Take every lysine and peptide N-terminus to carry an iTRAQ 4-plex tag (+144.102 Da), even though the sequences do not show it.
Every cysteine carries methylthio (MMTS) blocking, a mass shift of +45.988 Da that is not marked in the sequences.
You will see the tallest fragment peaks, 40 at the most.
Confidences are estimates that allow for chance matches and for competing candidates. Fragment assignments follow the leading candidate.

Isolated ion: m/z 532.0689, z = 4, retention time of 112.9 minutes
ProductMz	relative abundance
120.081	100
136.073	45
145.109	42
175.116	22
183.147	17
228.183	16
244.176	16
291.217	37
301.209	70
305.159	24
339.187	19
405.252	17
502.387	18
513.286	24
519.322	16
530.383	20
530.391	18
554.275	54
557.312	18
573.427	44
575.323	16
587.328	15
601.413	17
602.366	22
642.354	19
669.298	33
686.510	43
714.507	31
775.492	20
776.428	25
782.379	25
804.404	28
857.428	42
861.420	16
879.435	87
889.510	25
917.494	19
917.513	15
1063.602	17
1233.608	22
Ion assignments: {"imm. F": 120.08, "imm. Y": 136.07, "cleaved tag": 145.11, "y1": 291.22, "TKVE internal": 602.37, "b4-H2O": 557.31, "b1": 244.18, "y3": 519.32, "b4": 575.32}
Likeliest peptide: VFPSYSPLVTKVEVK, 0.90
Error: -4.5 ppm
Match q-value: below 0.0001
From protein: Large ribosomal subunit protein bL19 (rplS, B5EPC7)
Taxon: Acidithiobacillus ferrooxidans
Measured neutral mass: 2124.246 Da
Order taken from the database: F2-S4, Y5-V12, E13-V14

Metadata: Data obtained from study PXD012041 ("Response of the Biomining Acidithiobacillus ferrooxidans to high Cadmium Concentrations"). Sample from Acidithiobacillus ferrooxidans ATCC 53993. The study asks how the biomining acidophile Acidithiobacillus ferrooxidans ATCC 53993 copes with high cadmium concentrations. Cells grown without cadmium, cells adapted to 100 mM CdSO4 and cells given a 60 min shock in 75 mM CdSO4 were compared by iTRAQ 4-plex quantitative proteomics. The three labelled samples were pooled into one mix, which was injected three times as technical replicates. Proteins were proteolysed with trypsin. Instrument | TripleTOF 5600.